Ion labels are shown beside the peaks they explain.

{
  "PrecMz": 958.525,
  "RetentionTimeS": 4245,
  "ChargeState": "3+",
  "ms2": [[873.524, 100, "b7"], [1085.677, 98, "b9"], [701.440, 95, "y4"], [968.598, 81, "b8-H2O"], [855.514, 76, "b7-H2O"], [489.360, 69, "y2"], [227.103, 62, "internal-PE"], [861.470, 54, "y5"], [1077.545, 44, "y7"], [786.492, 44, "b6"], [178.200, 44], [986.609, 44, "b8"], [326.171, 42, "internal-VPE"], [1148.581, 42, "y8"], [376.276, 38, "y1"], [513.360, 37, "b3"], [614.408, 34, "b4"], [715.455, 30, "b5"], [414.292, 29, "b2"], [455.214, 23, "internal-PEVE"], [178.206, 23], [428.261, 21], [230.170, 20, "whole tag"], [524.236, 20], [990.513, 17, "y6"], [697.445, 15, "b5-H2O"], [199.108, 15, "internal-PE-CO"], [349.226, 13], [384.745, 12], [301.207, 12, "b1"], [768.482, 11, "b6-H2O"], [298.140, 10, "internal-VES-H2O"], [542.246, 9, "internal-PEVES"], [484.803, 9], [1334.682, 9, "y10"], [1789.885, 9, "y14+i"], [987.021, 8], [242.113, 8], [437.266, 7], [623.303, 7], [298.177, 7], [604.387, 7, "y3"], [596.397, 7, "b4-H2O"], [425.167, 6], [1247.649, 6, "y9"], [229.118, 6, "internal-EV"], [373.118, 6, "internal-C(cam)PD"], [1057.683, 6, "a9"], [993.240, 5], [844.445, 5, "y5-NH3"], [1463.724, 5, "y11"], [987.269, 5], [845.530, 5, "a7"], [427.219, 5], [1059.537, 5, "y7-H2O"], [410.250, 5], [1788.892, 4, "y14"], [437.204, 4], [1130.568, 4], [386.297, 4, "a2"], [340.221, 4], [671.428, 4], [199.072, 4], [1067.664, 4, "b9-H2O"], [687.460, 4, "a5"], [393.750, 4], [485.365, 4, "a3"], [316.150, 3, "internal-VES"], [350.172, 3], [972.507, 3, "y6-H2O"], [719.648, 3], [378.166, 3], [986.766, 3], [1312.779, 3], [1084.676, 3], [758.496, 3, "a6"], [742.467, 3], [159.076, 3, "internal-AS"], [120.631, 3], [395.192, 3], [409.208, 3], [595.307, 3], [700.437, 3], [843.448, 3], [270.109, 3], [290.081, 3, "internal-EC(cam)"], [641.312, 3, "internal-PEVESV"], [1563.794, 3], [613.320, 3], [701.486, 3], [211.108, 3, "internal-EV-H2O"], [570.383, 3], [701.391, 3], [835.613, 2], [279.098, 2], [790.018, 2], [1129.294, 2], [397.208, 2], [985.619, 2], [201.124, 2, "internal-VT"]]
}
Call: (tmt)-AIVTTASLVPEVESVASEC(cam)PDLK(tmt), very high
Formula: C120[13C]8H215N27[15N]2O42S
Cleavages seen: 20 of 22
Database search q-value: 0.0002
Protein match: Acyl-coenzyme A synthetase ACSM1, mitochondrial (Acsm1, Q91VA0)
Organism: Mus musculus
Observed mass: 2872.553 Da

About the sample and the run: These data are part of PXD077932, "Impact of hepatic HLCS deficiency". Taxonomy: Mus musculus. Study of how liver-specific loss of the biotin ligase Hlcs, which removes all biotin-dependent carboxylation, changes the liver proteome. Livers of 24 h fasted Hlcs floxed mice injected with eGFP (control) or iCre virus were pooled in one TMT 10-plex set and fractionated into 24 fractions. The sample: run type: fraction series; material: liver; genotype: Hlcs floxed; time: 24 h fasted; tmt mix: eGFP-injected control and iCre-injected Hlcs liver knockout; fraction: 4. Digestion protease: trypsin. Fragmentation was carried out by HCD, with Orbitrap Fusion Lumos as the instrument.